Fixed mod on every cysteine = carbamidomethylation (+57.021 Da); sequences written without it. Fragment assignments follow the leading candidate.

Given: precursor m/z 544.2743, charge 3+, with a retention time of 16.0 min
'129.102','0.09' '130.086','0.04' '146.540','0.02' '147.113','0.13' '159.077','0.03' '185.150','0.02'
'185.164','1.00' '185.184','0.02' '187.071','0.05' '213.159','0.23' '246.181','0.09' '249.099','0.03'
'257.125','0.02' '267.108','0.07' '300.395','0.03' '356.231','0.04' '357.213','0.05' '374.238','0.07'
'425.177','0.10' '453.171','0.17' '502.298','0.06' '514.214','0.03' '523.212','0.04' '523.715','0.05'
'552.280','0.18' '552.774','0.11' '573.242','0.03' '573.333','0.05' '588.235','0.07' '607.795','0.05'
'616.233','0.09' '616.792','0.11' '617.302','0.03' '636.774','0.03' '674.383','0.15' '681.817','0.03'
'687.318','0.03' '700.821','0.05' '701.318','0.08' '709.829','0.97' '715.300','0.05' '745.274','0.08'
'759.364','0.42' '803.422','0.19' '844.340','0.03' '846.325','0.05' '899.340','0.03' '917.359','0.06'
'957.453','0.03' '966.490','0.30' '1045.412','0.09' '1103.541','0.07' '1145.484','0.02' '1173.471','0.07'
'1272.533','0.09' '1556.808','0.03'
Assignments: 147.11 -> y1 +K; 246.18 -> y2 +V; 374.24 -> y3 +Q; 502.30 -> y4 +Q; 573.33 -> y5 +A; 674.38 -> y6 +T; 803.42 -> y7 +E; 966.49 -> y8 +Y; 1103.54 -> y9 +H; 552.28 -> y9 2+; 616.79 -> y10 2+ +E; 709.83 -> y12 2+ +GE; 759.36 -> y13 2+ +V; 213.16 -> b2 +IV; 129.10 -> y1-H2O; 130.09 -> y1-NH3; 356.23 -> y3-H2O; 357.21 -> y3-NH3; 607.80 -> y10-H2O 2+; 700.82 -> y12-H2O 2+; 701.32 -> y12-NH3 2+; 185.16 -> a2; 159.08 -> internal GE-CO; 187.07 -> internal GE; 249.10 -> internal EH-H2O; 257.13 -> internal QQ; 267.11 -> internal EH; 453.17 -> internal GEEH
Peptide matches:
  IVGEEHYETAQQVK: 99%
Chemical formula: C71H111N19O25; Error: +0.7 ppm; Explained intensity: 78%; Cleavages seen: 12 of 13; Taxon: Arabidopsis thaliana; Stretches of unproven order: G3-E4

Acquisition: The sample material stems from Arabidopsis thaliana. The sample: strain: Col-0; genotype: wild type; material: thylakoid stroma lamellae fraction. The digestion used trypsin. Run on Q Exactive, fragmented with HCD.